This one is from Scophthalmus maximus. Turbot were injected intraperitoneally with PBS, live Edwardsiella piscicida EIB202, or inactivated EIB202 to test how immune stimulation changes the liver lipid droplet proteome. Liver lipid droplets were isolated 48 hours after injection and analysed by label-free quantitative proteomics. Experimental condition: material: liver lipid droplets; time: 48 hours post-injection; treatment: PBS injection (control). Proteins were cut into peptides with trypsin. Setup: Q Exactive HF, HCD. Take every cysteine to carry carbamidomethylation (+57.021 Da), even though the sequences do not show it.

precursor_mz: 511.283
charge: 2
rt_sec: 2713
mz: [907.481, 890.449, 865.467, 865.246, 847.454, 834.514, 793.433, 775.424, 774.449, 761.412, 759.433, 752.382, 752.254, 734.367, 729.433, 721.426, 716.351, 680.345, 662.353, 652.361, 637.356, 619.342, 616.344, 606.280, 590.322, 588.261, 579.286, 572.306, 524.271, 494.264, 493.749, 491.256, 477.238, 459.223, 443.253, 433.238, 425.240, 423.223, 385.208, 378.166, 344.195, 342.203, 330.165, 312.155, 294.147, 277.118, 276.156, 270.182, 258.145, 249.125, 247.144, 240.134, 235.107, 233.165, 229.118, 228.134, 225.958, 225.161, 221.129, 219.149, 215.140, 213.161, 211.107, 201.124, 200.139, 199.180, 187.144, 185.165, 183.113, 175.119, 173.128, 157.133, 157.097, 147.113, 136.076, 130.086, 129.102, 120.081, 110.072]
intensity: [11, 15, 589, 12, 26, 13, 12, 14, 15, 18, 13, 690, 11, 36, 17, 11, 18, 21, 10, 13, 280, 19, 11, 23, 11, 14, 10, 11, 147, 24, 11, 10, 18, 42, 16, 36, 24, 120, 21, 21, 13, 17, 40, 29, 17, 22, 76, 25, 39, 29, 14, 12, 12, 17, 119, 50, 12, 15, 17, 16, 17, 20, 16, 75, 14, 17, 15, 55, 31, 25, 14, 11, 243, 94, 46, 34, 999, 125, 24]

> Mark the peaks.
147.113 (y1), 276.156 (y2), 423.223 (y3), 524.271 (y4), 637.356 (y5), 752.382 (y6), 865.467 (y7), 433.238 (y7^2+), 157.097 (b2), 270.182 (b3), 385.208 (b4), 130.086 (y1-NH3), 258.145 (y2-H2O), 619.342 (y5-H2O), 734.367 (y6-H2O), 847.454 (y7-H2O), 129.102 (a2), 185.165 (internal VI-CO), 187.144 (internal LT-CO), 201.124 (internal ID-CO), 213.161 (internal VI), 215.140 (internal LT), 221.129 (internal TF-CO), 229.118 (internal ID), 249.125 (internal TF), 277.118 (internal FE), 312.155 (internal DLT-H2O), 330.165 (internal DLT), 342.203 (internal IDL), 378.166 (internal TFE), 443.253 (internal IDLT), 477.238 (internal DLTF), 120.081 (imm F)

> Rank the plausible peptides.
GVIDLTFEK
Chance of being right: 99%
Alternative assignments: none in contention